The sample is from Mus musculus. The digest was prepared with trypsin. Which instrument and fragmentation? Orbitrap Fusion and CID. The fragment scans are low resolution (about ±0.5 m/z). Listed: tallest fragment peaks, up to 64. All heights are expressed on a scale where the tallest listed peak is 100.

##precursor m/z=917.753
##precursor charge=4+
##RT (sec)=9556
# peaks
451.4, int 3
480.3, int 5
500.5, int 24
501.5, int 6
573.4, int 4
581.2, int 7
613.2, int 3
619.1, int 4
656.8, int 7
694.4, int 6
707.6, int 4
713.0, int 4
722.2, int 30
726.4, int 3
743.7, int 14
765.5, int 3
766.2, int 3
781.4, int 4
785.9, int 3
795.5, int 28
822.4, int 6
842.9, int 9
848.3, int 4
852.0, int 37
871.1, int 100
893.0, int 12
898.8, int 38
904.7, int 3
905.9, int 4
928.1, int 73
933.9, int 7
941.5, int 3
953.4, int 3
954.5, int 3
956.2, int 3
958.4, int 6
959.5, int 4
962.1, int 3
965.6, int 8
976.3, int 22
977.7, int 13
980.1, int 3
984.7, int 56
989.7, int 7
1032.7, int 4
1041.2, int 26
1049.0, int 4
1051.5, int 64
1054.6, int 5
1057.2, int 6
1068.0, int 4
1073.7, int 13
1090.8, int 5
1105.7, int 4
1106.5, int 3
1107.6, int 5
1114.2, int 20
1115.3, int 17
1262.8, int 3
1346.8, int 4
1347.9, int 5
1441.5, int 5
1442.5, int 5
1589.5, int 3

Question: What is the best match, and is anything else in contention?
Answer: YSVTGPGADQPPTGIFIINPISGQLSVTK[TMT6plex]PLDR
Conf.: 99%

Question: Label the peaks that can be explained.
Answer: 451.4 -> b4, 500.5 -> y4, 501.5 -> y4 iso1, 722.2 -> y11++, 842.9 -> b17-H2O++, 1073.7 -> b11, 1262.8 -> b25++

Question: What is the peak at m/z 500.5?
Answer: For m/z 500.5, the assignment is y4: the last 4 residues (PLDR), charge 1+.

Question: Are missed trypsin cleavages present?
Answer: None.

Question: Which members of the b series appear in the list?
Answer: b4, b11 and b25.